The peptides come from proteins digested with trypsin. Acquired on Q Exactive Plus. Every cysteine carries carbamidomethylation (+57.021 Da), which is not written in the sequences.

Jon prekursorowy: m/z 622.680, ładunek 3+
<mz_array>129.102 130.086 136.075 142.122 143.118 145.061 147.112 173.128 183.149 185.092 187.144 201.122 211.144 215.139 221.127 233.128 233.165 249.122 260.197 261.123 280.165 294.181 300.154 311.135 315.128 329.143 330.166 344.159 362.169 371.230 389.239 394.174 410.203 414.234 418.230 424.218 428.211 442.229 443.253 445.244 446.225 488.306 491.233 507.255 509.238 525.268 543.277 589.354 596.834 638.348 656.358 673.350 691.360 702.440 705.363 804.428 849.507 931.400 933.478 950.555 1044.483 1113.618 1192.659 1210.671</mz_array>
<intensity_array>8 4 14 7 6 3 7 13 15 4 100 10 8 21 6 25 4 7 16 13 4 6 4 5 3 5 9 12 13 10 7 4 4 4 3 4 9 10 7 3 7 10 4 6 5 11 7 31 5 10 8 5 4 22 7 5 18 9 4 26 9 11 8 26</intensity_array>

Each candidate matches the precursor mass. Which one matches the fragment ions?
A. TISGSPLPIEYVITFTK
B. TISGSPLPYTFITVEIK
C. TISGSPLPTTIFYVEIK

Choose B, TISGSPLPYTFITVEIK.

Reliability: almost certain
Assigned peaks: 187.144 a2, 589.354 y5, 1210.671 y10, 950.555 y8, 233.128 int PY-CO, 702.440 y6, 215.139 b2, 849.507 y7, 260.197 y2, 183.149 int PL-CO, 136.075 imm Y, 173.128 int IS-CO, 362.169 int PYT, 261.123 int PY, 344.159 int PYT-H2O, 1113.618 y9, 525.268 b6-H2O, 488.306 y4, 638.348 b7-H2O, 371.230 y3-H2O, 201.122 int IS, 330.166 int TVE, 428.211 b5-H2O, 211.144 int PL, 1192.659 y10-H2O, 656.358 b7, 129.102 y1-H2O, 443.253 int ITVE, 147.112 y1, 249.122 int TF, 543.277 b6, 389.239 y3, 446.225 b5, 221.127 int TF-CO, 509.238 int PYTF, 596.834 y10-H2O++, 329.143 int SGSP, 130.086 y1-NH3, 185.092 int SP, 145.061 int SG, 418.230 a5